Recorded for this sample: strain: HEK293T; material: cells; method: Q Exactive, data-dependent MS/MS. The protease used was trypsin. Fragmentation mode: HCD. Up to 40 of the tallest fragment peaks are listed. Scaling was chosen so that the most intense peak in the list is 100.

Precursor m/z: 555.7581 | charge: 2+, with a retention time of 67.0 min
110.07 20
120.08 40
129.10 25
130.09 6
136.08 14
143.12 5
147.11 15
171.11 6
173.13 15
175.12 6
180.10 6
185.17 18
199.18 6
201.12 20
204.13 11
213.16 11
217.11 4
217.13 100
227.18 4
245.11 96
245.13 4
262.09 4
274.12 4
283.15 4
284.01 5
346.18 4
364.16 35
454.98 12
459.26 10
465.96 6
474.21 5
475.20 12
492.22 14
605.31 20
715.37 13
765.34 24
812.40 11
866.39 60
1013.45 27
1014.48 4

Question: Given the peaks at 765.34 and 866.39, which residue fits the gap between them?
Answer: Gap of 101.05 observed, consistent with residue mass 101.05 for threonine (T).

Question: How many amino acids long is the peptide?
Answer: Peptide length = 9 residues.

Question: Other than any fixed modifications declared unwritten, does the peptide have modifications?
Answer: Yes. Modification entry: carbamidomethylation on C4 and carbamidomethylation on C7.

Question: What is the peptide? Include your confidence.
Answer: {"PFTC[Carbamidomethyl]IQC[Carbamidomethyl]GK": "99%"}

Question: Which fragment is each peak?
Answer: 120.08 imm. F, 129.10 y1-H2O, 130.09 y1-NH3, 147.11 y1, 204.13 y2, 217.13 a2, 262.09 int(TC[Carbamidomethyl]), 274.12 int(C[Carbamidomethyl]I), 346.18 b3, 364.16 y3, 474.21 y4-H2O, 475.20 y4-NH3, 492.22 y4, 605.31 y5, 765.34 y6, 866.39 y7, 1013.45 y8

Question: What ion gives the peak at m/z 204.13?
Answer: Identity of m/z 204.13: y2 - the last 2 residues (GK), charge 1+.

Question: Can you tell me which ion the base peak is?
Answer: m/z 217.13, ion a2, the first 2 residues (PF), charge 1+, minus CO.

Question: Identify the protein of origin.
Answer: Zinc finger protein 180 (ZNF180, Q9UJW8), residues 660 to 668.

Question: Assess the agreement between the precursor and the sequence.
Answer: The m/z calculates to 555.7572, so the error is +1.7 ppm.